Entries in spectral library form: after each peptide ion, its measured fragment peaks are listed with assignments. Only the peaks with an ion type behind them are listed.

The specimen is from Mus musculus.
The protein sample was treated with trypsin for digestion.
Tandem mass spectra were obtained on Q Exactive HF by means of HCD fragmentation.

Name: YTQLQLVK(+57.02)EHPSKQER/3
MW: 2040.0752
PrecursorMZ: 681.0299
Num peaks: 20
101.071 319 immonium Q
110.071 325 immonium H
136.075 999 immonium Y
175.119 240 y1
214.154 147 internal-QL-CO
230.113 170 internal-TQ
237.123 332 a2
242.149 241 internal-QL
265.117 133 b2
375.166 165 b3-H2O
598.310 230 y9(2+)
647.847 191 y10(2+)
704.388 231 y11(2+)
744.398 653 y6
759.903 266 y12-NH3(2+)
768.418 152 y12(2+)
824.957 223 y13(2+)
881.459 259 y7
1010.498 186 y8
1195.617 166 y9
Confidence: 90%